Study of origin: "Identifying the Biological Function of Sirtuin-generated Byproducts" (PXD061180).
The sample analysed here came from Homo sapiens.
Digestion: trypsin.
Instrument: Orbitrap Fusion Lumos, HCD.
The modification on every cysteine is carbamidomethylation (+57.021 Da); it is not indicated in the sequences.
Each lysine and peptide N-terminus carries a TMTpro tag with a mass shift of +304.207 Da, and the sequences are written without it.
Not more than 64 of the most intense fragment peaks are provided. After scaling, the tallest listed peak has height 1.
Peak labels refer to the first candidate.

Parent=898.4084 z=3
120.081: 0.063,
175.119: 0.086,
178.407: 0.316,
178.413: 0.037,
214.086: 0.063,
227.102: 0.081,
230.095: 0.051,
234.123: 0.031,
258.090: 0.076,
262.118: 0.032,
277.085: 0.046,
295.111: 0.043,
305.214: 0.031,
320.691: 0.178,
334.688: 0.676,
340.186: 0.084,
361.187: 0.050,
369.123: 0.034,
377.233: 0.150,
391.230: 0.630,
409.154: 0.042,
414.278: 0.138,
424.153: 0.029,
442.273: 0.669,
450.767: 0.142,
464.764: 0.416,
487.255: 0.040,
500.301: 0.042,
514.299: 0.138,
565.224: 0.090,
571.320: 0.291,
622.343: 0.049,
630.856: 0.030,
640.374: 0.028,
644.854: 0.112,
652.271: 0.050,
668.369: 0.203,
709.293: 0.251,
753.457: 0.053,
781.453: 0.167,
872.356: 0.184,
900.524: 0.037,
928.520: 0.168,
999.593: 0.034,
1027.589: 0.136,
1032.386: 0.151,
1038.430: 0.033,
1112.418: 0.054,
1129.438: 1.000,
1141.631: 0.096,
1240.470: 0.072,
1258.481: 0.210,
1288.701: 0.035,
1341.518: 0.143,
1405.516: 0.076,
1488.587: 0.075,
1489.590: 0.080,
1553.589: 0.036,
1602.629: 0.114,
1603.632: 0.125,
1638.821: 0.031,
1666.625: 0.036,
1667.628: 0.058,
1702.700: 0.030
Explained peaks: 175.119 (y(1) +R) | 652.271 (y(5)) | 709.293 (y(6) +G) | 872.356 (y(7) +Y) | 1032.386 (y(8) +C) | 1129.438 (y(9) +P) | 565.224 (y(9)++) | 1258.481 (y(10) +E) | 1405.516 (y(11) +M[Oxidation]) | 1666.625 (y(13) +NF) | 442.273 (b(1) +H) | 668.369 (b(3) +PE) | 334.688 (b(3)++) | 781.453 (b(4) +I) | 391.230 (b(4)++) | 928.520 (b(5) +F) | 464.764 (b(5)++) | 1027.589 (b(6) +V) | 514.299 (b(6)++) | 1141.631 (b(7) +N) | 571.320 (b(7)++) | 1288.701 (b(8) +F) | 644.854 (b(8)++) | 1112.418 (y(9)-NH3) | 1240.470 (y(10)-H2O) | 1341.518 (y(11)-CH4SO) | 1488.587 (y(12)-CH4SO) | 1602.629 (y(13)-CH4SO) | 414.278 (a(1)) | 640.374 (a(3)) | 753.457 (a(4)) | 900.524 (a(5)) | 999.593 (a(6)) | 227.102 (int. PE) | 230.095 (int. PC-CO) | 234.123 (int. NF-CO) | 258.090 (int. PC) | 262.118 (int. NF) | 277.085 (int. M[Oxidation]E) | 295.111 (int. FM[Oxidation]) | 340.186 (int. PEI) | 361.187 (int. FVN) | 409.154 (int. NFM[Oxidation]) | 424.153 (int. FM[Oxidation]E) | 487.255 (int. PEIF) | 120.081 (imm(F)) | 305.214 (whole tag) | 1489.590 (y(12)-CH4SO isotope) | 1603.632 (y(13)-CH4SO isotope) | 1667.628 (y(13) isotope)
Top candidate: HPEIFVNFM[Oxidation]EPCYGSCTER
Conf.: 99%
Also possible: none close
Elemental formula: C111[13C]7H174N28[15N]2O36S3
Calculated mass: 2692.2045 Da
Share of listed intensity explained: 87%
Cleavages seen: 14 of 18
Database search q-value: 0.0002
Protein's organism: Homo sapiens
Residues the ladder does not order: P2-E3, S15-E18